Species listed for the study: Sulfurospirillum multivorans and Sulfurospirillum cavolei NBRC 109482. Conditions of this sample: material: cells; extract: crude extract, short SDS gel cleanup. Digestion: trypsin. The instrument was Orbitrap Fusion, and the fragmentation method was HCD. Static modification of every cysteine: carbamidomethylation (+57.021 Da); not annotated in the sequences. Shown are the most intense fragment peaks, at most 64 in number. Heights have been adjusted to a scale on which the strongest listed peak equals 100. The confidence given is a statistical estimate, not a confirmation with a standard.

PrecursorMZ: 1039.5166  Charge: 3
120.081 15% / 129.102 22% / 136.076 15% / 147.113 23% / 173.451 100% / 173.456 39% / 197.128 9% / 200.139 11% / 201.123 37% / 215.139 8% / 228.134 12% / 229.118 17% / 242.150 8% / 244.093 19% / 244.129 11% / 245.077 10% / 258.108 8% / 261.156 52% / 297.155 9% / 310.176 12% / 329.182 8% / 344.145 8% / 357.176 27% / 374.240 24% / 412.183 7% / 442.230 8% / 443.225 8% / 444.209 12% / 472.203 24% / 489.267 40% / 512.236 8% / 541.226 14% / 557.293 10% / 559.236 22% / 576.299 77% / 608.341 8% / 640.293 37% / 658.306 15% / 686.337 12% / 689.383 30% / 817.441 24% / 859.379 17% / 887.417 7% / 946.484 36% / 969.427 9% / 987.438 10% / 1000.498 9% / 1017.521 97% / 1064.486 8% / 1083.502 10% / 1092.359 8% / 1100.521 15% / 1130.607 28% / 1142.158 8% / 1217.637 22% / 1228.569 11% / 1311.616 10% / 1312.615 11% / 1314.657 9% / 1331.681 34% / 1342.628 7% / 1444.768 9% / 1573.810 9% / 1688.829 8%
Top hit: DLQDSVNSQLGTAVDEINSIAEQISDINK (99%)
Chemical formula: C129H214N36O53; Monoisotopic mass: 3115.5157 Da; Backbone bonds with an ion: 23 of 28; Taxon: Sulfurospirillum multivorans; Residues whose order the peaks leave open: D1-L2, N7-S8, G11-V14
Matched peaks:
120.081 15% <?> / 129.102 22% <y1-18> / 136.076 15% <?> / 147.113 23% <y1> / 173.451 100% <?> / 173.456 39% <?> / 197.128 9% <?> / 200.139 11% <internal IN-28> / 201.123 37% <a2> / 215.139 8% <?> / 228.134 12% <internal IN> / 229.118 17% <b2> / 242.150 8% <internal LQ> / 244.093 19% <internal QD> / 244.129 11% <y2-17> / 245.077 10% <internal DE> / 258.108 8% <internal EQ> / 261.156 52% <y2> / 297.155 9% <?> / 310.176 12% <?> / 329.182 8% <a3> / 344.145 8% <internal VDE> / 357.176 27% <b3> / 374.240 24% <y3> / 412.183 7% <?> / 442.230 8% <internal IAEQ> / 443.225 8% <internal NSQL> / 444.209 12% <a4> / 472.203 24% <b4> / 489.267 40% <y4> / 512.236 8% <?> / 541.226 14% <b5-18> / 557.293 10% <y10-17^2> / 559.236 22% <b5> / 576.299 77% <y5> / 608.341 8% <?> / 640.293 37% <b6-18> / 658.306 15% <b6> / 686.337 12% <?> / 689.383 30% <y6> / 817.441 24% <y7> / 859.379 17% <b8> / 887.417 7% <?> / 946.484 36% <y8> / 969.427 9% <b9-18> / 987.438 10% <b9> / 1000.498 9% <y9-17> / 1017.521 97% <y9> / 1064.486 8% <?> / 1083.502 10% <b10-17> / 1092.359 8% <?> / 1100.521 15% <b10> / 1130.607 28% <y10> / 1142.158 8% <?> / 1217.637 22% <y11> / 1228.569 11% <?> / 1311.616 10% <b13-18> / 1312.615 11% <b13-18+i> / 1314.657 9% <y12-17> / 1331.681 34% <y12> / 1342.628 7% <?> / 1444.768 9% <y13> / 1573.810 9% <y14> / 1688.829 8% <y15>